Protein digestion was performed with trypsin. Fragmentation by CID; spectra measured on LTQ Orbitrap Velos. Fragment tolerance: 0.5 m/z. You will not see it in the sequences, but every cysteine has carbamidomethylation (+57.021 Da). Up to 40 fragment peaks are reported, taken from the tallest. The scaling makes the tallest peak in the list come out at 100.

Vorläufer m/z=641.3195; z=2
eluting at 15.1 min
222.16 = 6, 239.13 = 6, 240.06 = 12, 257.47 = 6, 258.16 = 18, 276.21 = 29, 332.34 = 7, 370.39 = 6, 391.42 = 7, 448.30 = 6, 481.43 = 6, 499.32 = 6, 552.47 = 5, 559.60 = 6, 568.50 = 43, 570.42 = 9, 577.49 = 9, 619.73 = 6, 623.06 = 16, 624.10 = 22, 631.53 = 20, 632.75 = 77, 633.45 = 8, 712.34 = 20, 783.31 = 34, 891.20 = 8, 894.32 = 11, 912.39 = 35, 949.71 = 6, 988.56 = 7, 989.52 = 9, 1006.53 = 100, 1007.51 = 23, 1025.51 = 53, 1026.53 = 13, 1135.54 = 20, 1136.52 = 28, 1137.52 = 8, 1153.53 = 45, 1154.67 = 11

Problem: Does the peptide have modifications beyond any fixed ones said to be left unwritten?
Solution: No, none.

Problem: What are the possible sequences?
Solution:
  KQIEAGTYDEK: 0.99

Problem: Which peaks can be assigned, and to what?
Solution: 239.13: b2-H2O, 240.06: b2-NH3, 258.16: y2-H2O, 276.21: y2, 370.39: b3, 481.43: b4-H2O, 499.32: b4, 552.47: b5-H2O, 568.50: b10²⁺ or y10-H2O²⁺, 570.42: b5, 577.49: y10²⁺, 632.75: precursor-H2O²⁺, 712.34: y6, 783.31: y7, 894.32: y8-H2O, 912.39: y8, 988.56: b9-H2O, 989.52: b9-NH3, 1006.53: b9, 1025.51: y9, 1026.53: y9 13C, 1135.54: b10, 1136.52: y10-NH3, 1137.52: y10-NH3 13C, 1153.53: y10, 1154.67: y10 13C